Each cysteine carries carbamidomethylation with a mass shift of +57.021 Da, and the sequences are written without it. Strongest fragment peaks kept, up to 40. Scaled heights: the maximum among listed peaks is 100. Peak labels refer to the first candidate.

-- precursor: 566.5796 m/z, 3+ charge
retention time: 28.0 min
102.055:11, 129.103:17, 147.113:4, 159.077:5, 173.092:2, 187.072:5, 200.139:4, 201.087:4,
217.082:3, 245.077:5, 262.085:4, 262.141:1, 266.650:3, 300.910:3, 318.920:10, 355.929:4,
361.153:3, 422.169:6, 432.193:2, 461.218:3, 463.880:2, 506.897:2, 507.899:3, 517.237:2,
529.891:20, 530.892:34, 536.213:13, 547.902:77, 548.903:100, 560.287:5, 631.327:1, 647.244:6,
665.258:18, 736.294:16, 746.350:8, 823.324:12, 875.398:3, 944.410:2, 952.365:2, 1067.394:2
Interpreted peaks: 102.055 [imm E] | 129.103 [y1-H2O] | 147.113 [y1] | 200.139 [b2] | 262.141 [y2] | 361.153 [internal-TCV] | 422.169 [y3] | 432.193 [internal-TCVA] | 461.218 [b4] | 517.237 [b10 2+] | 536.213 [y4] | 560.287 [b5] | 631.327 [b6] | 647.244 [y5-H2O] | 665.258 [y5] | 736.294 [y6] | 746.350 [b7] | 823.324 [y7] | 875.398 [b8] | 944.410 [b9-H2O] | 952.365 [y8] | 1067.394 [y9]
Possible sequences:
1. AKTCVADESAENCDK	99%
PTMs: only the fixed ones
Theoretical neutral mass: 1696.7033 Da
Explained intensity: 33%
Backbone bonds with an ion: 12 of 14
Taxon: Homo sapiens

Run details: This sample is of Homo sapiens origin. Sample details: material: colorectal tissue, microdissected cells (FFPE); clinical group: cancer. The fragments were produced by HCD.